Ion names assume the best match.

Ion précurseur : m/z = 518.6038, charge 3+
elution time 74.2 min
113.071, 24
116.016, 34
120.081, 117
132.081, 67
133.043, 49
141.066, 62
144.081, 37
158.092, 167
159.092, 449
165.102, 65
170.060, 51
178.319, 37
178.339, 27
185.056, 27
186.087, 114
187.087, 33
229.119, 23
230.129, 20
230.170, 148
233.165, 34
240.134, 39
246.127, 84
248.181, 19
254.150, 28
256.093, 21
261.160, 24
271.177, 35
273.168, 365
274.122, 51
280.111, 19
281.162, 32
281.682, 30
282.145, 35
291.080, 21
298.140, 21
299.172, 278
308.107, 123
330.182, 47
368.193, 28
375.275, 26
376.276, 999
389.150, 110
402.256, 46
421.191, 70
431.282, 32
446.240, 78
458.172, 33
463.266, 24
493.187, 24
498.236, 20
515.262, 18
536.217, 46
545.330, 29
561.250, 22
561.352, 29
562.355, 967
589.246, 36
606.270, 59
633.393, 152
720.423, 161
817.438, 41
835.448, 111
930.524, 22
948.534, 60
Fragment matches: {"y1": 376.276, "y2": 562.355, "y2^2+": 281.682, "y3": 633.393, "y4": 720.423, "y5": 835.448, "y6": 948.534, "b2": 186.087, "b3": 299.172, "b4": 446.240, "b5": 606.270, "y2-NH3": 545.330, "y2-NH3^2+": 273.168, "y5-H2O": 817.438, "y6-H2O": 930.524, "b3-H2O": 281.162, "b3-NH3": 282.145, "b5-NH3": 589.246, "a2": 158.092, "a3": 271.177, "internal LD": 229.119, "internal LF-CO": 233.165, "internal C[Carbamidomethyl]L-CO": 246.127, "internal LF": 261.160, "internal C[Carbamidomethyl]L": 274.122, "internal FC[Carbamidomethyl]-CO": 280.111, "internal FC[Carbamidomethyl]": 308.107, "internal C[Carbamidomethyl]LD": 389.150, "internal LFC[Carbamidomethyl]": 421.191, "internal FC[Carbamidomethyl]LD": 536.217, "immonium F": 120.081, "immonium C(cam)": 133.043, "immonium W": 159.092, "tag ion": 230.170}
Peptide candidates:
- NALFC[Carbamidomethyl]LDSAWK[TMT6plex] (prob. 99%)
Mods: carbamidomethylation on C5 and a TMT 6/10/11-plex tag on K11
Precursor error: -1.0 ppm
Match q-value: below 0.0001
Species: Bos taurus
Precursor neutral mass: 1552.790 Da

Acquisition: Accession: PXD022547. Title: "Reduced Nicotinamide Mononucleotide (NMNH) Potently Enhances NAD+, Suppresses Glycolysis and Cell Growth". The sample under study is from Homo sapiens. Recorded for this sample: material: cultured cells. For digestion, trypsin was used. Fragmentation: HCD; instrument: Orbitrap Fusion Lumos.